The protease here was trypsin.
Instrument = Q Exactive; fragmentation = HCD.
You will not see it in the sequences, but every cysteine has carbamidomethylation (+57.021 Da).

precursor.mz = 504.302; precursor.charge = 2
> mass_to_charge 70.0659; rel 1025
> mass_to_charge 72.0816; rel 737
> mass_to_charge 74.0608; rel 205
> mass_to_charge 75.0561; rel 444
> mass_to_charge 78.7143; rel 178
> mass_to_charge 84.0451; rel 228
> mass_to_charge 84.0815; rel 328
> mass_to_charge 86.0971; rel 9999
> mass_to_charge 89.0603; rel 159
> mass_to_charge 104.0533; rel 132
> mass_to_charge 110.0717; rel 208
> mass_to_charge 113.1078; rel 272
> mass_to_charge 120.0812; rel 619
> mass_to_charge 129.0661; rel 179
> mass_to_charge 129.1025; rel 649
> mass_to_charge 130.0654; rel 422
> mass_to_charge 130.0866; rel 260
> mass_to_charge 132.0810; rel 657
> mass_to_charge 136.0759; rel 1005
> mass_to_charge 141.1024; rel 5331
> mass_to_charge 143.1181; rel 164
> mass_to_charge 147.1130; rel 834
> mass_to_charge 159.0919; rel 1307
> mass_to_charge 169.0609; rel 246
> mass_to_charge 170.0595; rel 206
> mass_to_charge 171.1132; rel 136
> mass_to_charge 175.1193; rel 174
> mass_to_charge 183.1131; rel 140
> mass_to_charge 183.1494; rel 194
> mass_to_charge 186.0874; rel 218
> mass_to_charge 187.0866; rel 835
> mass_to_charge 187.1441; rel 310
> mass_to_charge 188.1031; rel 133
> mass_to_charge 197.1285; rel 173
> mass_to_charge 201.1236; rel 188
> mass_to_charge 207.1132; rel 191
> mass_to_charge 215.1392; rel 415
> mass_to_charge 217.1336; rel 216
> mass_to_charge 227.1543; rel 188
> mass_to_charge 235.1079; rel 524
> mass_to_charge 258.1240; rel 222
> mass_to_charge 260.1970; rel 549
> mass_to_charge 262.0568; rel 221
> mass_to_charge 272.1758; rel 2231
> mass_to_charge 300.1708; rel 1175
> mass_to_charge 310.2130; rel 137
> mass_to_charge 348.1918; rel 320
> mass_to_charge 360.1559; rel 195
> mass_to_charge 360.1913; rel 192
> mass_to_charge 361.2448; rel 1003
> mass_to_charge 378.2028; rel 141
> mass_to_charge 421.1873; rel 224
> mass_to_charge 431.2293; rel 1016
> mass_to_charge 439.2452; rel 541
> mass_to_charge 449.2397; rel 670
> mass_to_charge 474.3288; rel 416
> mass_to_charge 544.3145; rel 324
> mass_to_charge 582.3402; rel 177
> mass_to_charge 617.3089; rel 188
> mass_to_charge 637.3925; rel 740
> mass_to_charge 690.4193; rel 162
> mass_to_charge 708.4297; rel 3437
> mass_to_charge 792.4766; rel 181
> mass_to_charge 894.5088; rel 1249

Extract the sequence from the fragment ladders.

The precursor sits at m/z 504.302 with charge 2+, so the neutral mass is 1006.589 Da.

The y ladder begins at 19.018 (water plus a proton) and is read from the C-terminus:
y1 147.1130: +128.0952 = K
y2 260.1970: +113.0840 = L/I
y3 361.2448: +101.0478 = T
y4 474.3288: +113.0840 = L/I
y5 637.3925: +163.0637 = Y
y6 708.4297: +71.0372 = A
y7 894.5088: +186.0791 = W
From the final y ion to the full peptide (MH+): 113.09 = L/I

So the match is IWAYLTIK, and its mass works out to 1006.585 Da. The ladders do not distinguish L from I.

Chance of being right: 99%
Explained peaks: Imm-T (74.0608) | Imm-K-NH3 (84.0815) | Imm-L/I (86.0971) | y1-H2O (129.1025) | y1-NH3 (130.0866) | Imm-Y (136.0759) | y1 (147.1130) | Imm-W (159.0919) | internal LT-CO (187.1441) | internal LT-H2O (197.1285) | internal AY-CO (207.1132) | internal LT (215.1392) | internal AY (235.1079) | internal WA (258.1240) | y2 (260.1970) | a2 (272.1758) | b2 (300.1708) | internal AYL (348.1918) | internal YLT-H2O (360.1913) | y3 (361.2448) | internal YLT (378.2028) | internal WAY (421.1873) | y7-NH3^2+ (439.2452) | internal AYLT (449.2397) | y4 (474.3288) | y5 (637.3925) | y6-H2O (690.4193) | y6 (708.4297) | y7 (894.5088)